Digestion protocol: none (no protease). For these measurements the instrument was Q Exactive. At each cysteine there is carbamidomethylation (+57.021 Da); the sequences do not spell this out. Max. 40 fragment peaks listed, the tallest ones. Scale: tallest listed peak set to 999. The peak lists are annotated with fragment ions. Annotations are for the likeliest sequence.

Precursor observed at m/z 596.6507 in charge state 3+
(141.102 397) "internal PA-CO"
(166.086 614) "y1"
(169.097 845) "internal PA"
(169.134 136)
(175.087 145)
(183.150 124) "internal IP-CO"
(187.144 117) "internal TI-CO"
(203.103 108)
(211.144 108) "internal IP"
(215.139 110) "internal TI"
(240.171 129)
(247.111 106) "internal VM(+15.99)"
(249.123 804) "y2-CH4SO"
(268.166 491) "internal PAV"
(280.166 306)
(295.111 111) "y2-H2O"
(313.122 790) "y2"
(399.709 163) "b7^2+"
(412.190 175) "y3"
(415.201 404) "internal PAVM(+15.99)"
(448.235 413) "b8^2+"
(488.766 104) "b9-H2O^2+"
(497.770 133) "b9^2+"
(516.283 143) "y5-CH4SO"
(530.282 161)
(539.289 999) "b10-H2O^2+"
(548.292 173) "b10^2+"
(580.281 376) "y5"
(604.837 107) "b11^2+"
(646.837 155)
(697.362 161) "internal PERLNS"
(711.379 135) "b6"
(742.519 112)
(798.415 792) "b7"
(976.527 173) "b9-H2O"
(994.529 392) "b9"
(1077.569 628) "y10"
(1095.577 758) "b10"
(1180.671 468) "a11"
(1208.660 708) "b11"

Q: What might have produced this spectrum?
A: TPERLNSPVTIPAVM(+15.99)F
Reliability: secure, 99%

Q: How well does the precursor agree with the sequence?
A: Calculation gives m/z 596.6502, hence an error of +0.8 ppm.

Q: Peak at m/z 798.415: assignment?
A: m/z 798.415: b7, the first 7 residues (TPERLNS), charge 1+.

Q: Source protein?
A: Prostaglandin E2 receptor EP4 subtype (Ptger4, P32240, Mus musculus), residues 38 to 53.

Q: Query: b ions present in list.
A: b6, b7, b8, b9, b10 and b11.